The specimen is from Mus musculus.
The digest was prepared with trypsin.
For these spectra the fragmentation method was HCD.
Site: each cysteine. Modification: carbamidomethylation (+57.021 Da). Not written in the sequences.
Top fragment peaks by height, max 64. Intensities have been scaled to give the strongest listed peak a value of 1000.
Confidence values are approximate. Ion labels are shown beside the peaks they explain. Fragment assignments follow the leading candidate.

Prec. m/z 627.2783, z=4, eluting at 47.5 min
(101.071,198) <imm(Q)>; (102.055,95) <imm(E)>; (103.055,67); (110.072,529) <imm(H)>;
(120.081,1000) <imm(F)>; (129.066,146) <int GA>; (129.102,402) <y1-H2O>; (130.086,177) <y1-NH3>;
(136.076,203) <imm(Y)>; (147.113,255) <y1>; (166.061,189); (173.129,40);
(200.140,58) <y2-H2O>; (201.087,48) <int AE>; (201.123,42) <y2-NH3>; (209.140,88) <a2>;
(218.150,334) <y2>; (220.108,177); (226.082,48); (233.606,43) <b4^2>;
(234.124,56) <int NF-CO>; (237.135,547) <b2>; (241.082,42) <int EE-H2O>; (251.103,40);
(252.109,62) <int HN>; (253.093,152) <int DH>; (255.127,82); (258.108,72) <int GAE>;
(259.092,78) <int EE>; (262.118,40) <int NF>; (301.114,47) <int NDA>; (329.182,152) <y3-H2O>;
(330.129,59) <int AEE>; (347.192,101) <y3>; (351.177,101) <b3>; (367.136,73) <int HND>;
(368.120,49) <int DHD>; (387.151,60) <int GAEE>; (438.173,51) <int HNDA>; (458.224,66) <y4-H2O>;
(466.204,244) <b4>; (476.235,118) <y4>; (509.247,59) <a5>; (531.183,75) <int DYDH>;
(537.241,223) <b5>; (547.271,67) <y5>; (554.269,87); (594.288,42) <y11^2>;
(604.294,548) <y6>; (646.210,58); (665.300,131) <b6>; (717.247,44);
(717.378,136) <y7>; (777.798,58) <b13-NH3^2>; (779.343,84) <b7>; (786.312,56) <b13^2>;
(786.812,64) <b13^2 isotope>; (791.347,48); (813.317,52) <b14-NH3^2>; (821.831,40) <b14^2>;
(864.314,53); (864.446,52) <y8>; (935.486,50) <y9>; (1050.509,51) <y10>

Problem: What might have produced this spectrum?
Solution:
  VHNDAQNFDYDHDAFLGAEEAK - 0.99

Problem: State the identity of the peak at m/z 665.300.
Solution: It is b6 at m/z 665.300: the first 6 residues (VHNDAQ), charge 1+.

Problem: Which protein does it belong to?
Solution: Calumenin (Calu, O35887), residues 38 to 59.

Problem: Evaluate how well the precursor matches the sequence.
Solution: Expected m/z 627.2781; deviation +0.3 ppm.